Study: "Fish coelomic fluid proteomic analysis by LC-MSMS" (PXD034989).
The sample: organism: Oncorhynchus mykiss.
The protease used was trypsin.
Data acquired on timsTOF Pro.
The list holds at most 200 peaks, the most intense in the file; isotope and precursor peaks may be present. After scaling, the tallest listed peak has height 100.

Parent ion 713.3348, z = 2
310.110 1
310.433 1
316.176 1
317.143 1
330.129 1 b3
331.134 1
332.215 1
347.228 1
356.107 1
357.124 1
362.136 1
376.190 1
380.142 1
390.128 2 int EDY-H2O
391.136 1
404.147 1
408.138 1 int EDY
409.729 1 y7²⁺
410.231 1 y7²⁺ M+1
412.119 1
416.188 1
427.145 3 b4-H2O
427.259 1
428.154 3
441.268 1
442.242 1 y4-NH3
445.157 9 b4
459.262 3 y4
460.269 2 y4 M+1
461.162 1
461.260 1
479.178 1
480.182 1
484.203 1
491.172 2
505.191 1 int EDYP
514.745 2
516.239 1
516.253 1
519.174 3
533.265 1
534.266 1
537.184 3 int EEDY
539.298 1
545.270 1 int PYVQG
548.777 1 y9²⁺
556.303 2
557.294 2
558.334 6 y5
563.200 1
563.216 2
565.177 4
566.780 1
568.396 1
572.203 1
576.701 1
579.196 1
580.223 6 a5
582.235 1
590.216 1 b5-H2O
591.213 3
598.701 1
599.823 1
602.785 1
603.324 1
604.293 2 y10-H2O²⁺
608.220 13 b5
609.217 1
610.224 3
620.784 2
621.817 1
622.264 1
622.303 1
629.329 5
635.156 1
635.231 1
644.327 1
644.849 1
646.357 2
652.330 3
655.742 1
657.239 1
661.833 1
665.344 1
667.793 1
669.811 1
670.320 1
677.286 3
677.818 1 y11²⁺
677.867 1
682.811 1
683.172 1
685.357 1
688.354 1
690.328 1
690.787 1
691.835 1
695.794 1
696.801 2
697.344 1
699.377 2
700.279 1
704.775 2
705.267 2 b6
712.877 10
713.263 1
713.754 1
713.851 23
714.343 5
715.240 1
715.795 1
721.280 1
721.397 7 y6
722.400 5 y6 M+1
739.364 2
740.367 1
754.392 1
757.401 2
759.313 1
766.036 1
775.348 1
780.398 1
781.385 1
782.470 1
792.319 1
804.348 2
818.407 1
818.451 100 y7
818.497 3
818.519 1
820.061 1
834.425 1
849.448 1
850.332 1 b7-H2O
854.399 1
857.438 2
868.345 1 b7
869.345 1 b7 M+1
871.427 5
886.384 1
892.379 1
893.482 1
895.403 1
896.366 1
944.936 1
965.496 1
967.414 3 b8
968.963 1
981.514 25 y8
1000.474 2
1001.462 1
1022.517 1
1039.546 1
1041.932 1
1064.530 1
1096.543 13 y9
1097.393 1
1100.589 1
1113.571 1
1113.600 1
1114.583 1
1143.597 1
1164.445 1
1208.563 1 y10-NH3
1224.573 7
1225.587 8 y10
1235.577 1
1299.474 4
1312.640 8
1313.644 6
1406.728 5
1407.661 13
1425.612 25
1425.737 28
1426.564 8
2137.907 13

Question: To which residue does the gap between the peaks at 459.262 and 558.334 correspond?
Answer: A gap of 99.072 fits valine (V), residue mass 99.068.

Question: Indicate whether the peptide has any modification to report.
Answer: Negative.

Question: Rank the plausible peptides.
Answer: AEEDYPYVQGVR
Estimated probability: 0.99
Could also be: n/a

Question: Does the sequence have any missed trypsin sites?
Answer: There are none.

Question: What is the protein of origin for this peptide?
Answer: Alpha-2-macroglobulin-like protein 1 (A0A8C7UEI2, Oncorhynchus mykiss), residues 406 to 417; the same sequence is also encoded elsewhere (other genes: 1).